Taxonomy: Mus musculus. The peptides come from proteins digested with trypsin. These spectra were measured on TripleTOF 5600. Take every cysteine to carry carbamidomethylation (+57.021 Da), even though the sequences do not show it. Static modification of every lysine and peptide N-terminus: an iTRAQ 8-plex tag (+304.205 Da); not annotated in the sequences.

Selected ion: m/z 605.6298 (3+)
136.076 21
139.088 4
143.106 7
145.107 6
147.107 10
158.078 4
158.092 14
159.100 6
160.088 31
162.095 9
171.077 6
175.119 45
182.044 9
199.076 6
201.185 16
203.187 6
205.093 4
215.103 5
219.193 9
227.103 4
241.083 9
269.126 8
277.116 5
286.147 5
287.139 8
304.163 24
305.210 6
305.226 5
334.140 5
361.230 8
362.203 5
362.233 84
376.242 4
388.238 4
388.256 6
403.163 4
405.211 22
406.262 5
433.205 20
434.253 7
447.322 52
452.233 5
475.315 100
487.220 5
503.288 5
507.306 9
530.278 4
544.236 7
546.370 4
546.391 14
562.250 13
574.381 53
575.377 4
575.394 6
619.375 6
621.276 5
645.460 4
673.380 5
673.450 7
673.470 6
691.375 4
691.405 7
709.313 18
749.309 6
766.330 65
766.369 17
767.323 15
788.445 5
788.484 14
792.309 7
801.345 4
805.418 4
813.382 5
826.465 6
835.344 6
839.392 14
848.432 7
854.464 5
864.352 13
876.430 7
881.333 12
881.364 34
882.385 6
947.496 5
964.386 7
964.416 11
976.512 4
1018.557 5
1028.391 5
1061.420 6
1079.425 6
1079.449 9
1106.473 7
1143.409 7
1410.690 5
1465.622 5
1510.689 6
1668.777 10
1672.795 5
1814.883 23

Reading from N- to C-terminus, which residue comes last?
Residue: arginine (R).

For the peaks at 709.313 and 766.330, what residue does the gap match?
Between the peaks lies a gap of 57.017, matching glycine (G), for which the residue mass is 57.021.

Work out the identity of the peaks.
158.092,y1-NH3
175.119,y1
215.103,int. VD
277.116,int. FE
286.147,y2-H2O
287.139,y2-NH3
304.163,y2
305.210,whole tag
334.140,int. GFE
362.233,b1
433.205,y3
447.322,a2
475.315,b2
544.236,y4-H2O
546.391,a3
562.250,y4
574.381,b3
645.460,a4
673.450,b4
709.313,y5
749.309,y6-NH3
766.330,y6
788.484,b5
1814.883,precursor

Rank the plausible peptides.
GLVVDM(ox)NGFEEER
Match confidence: confident

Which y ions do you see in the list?
y1, y2, y3, y4, y5 and y6.

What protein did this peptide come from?
Alanine--tRNA ligase, cytoplasmic (Aars1, Q8BGQ7), residues 433 to 445.